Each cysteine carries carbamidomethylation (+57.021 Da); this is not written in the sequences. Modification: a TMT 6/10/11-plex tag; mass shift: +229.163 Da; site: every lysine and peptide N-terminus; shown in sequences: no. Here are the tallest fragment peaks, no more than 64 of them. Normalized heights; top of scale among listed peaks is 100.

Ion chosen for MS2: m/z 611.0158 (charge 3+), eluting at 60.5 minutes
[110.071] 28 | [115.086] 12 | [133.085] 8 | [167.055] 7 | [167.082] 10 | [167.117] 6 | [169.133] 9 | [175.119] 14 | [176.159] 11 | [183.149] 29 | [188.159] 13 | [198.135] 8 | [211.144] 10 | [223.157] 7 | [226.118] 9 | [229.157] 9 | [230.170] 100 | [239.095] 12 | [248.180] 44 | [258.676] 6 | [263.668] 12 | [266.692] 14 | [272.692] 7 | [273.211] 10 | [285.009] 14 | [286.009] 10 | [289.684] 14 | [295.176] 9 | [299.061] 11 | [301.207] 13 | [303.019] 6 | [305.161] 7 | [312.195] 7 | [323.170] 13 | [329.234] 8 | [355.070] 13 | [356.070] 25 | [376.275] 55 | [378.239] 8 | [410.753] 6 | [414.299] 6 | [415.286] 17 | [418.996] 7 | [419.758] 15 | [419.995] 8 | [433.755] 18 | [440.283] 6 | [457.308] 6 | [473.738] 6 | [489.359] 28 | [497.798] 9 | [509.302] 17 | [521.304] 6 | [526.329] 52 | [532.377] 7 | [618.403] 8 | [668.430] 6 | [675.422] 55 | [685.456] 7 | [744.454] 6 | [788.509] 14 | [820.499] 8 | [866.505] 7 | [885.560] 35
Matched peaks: 376.275 [y1]; 489.359 [y2]; 618.403 [y3]; 675.422 [y4]; 788.509 [y5]; 885.560 [y6]; 301.207 [b1]; 457.308 [b2]; 229.157 [b2^2+]; 473.738 [b6^2+]; 440.283 [b2-NH3]; 526.329 [b3-H3PO4]; 263.668 [b3-H3PO4^2+]; 312.195 [b4-H3PO4^2+]; 273.211 [a1]; 323.170 [internal PPQ]; 230.170 [intact tag]
Sequence: ARS[Phospho]PPQPLGELK
Confidence: 99%
Mods: phosphorylation on S3
Error: +4.7 ppm
Matched intensity: 44%
Backbone bonds with an ion: 8 of 11
Taxon: Homo sapiens
Neutral mass: 1830.026 Da
Order not shown by the fragments: S3-Q6

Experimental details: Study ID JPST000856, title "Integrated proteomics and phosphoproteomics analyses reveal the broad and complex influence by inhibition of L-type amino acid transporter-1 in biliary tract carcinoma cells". Sample species: Homo sapiens. Sample details: strain: KKU-213; material: biliary tract cancer cells; extract: IMAC phosphopeptide enrichment. Peptides were generated by digestion with trypsin. Instrument for these spectra: Q Exactive.